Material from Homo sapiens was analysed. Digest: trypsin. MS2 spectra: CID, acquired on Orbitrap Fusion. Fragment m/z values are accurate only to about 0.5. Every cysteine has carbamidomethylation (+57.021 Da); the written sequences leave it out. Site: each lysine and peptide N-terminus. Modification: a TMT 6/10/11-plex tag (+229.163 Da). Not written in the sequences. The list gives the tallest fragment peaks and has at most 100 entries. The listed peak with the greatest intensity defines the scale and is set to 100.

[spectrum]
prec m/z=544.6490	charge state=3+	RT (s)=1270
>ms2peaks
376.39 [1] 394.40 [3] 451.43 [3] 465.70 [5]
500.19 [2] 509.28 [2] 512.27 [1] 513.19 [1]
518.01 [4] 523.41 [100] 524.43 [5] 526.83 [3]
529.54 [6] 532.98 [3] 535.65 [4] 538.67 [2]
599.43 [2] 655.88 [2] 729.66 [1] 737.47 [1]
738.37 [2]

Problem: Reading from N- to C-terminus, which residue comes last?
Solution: Arginine, written R.

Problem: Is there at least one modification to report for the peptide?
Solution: Yes. Present: oxidation on M9.

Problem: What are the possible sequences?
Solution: KAENPAQLM[Oxidation]R
Confidence in the match: confident
Not ruled out: n/a

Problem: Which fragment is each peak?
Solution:
| m/z | ion |
|---|---|
| 523.41 | y9++ |
| 394.40 | b3++ |
| 451.43 | b4++ |
| 535.65 | b6++ |

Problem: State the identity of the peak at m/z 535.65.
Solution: mz=535.65; ion=b6++; description=the first 6 residues (KAENPA), charge 2+